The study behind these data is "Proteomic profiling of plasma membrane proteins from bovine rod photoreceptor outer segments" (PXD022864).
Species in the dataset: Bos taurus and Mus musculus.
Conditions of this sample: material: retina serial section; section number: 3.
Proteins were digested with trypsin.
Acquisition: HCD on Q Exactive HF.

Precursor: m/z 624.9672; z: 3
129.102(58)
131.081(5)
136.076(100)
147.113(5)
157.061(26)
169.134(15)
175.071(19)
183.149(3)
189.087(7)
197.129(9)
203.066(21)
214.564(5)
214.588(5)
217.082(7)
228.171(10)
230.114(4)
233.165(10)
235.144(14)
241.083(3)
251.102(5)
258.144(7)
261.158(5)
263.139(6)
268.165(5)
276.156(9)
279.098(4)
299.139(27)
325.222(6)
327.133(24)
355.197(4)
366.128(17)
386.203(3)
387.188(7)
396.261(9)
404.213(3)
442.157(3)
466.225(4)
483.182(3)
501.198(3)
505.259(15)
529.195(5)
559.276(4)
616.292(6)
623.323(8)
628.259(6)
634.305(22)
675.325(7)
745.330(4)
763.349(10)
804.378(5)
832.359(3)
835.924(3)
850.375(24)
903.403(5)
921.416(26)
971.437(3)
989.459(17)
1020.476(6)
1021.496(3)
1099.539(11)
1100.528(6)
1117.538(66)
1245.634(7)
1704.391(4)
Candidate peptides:
#1 SDYYVKPVASEETQEK	0.99
Mods: none
Molecular formula: C82H125N19O31
Precursor mass error: +0.5 ppm
Bond coverage: 14 of 15
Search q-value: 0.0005
From protein: S-arrestin (Sag, P20443)
Protein positions: 253-268
Species: Mus musculus
Observed mass: 1871.880 Da
Specificity: one end was not made by the enzyme
Peak assignments: {"imm Y": 136.076, "y10": 1117.538, "y1-H2O": 129.102, "int. YY-CO": 299.139, "y8": 921.416, "int. YY": 327.133, "y7": 850.375, "y5": 634.305, "b2": 203.066, "a2": 175.071, "b3": 366.128, "int. PV-CO": 169.134, "y4": 505.259, "int. YV-CO": 235.144, "y10-H2O": 1099.539, "y6": 763.349, "int. VK": 228.171, "y2": 276.156, "int. KPVA": 396.261, "int. PV": 197.129, "y11++": 623.323, "int. SE": 217.082, "y2-H2O": 258.144, "y3-NH3": 387.188, "y11": 1245.634, "int. SE-CO": 189.087, "int. YV": 263.139, "int. VKP": 325.222, "y10-NH3": 1100.528, "y5-H2O": 616.292, "y9": 1020.476, "b5": 628.259, "int. DY-CO": 251.102, "b4": 529.195, "y1": 147.113, "y8-H2O": 903.403, "int. PVA": 268.165, "y10++": 559.276, "int. PVAS": 355.197, "int. DY": 279.098, "int. TQ": 230.114, "y6-H2O": 745.330, "y14++": 835.924, "y7-H2O": 832.359, "y3": 404.213, "y3-H2O": 386.203, "a4": 501.198}